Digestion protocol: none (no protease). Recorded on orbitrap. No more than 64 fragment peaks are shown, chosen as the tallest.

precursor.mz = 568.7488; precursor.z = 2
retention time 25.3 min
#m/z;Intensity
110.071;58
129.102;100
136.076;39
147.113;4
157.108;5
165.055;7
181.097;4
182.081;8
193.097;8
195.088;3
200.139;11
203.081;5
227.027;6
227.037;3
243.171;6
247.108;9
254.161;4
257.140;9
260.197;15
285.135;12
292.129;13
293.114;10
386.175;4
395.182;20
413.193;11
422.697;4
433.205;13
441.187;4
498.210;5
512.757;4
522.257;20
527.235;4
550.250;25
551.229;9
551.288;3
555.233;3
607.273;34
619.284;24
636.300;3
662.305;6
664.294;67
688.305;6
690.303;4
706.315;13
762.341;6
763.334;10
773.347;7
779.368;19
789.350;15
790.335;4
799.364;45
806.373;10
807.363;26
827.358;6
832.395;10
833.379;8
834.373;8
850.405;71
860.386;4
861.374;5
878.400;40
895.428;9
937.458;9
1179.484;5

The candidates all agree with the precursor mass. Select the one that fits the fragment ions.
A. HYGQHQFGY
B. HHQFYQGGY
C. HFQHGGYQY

Answer: C
Matched fragment ions of the b and y series: 2 for A, 2 for B and 7 for C.

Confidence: 0.99
Assignments:
- y1, 182.081
- b2, 285.135
- b3, 413.193
- b4, 550.250
- b5, 607.273
- b6, 664.294
- b7, 827.358
- y2-H2O, 292.129
- y2-NH3, 293.114
- b3-H2O, 395.182
- a2, 257.140
- a4, 522.257
- a6, 636.300
- a7, 799.364
- immonium H, 110.071
- immonium Y, 136.076
Likely interfering peptide: RPYSDSTAKL, charge 2, m/z 569.30; its peaks: b2 254.161, y2 260.197, b5 619.284, b6 706.315, b7 807.363, b8 878.400